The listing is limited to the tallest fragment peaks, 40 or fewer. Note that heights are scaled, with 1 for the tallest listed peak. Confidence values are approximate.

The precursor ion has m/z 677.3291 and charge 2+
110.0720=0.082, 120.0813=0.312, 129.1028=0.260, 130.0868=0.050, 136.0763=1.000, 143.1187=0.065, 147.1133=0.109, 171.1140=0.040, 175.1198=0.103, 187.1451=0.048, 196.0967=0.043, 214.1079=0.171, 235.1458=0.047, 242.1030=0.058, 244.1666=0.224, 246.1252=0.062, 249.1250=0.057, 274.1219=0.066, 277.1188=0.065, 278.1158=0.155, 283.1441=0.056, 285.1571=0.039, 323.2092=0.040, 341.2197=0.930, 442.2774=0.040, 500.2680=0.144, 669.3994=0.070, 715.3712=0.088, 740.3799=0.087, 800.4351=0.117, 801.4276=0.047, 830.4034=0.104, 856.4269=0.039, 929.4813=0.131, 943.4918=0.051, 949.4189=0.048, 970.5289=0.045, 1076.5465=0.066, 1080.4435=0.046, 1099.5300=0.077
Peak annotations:
mz,ion
136.0763,imm. Y
341.2197,y3
120.0813,imm. F
129.1028,y1-18
244.1666,y2
278.1158,b3
929.4813,y8
800.4351,y7
147.1133,y1
669.3994,y6
1076.5465,y9
277.1188,internal FE
249.1250,internal FE-28
130.0868,y1-17
323.2092,y3-18
Peptide candidates:
1. GGYFEMTNIPPK	near certain, 99%
Modified residues: none
Formula: C62H92N14O18S
Error: +0.1 ppm
Matched intensity: 68%

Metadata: The sample was digested using trypsin. Fragment ions were generated by HCD.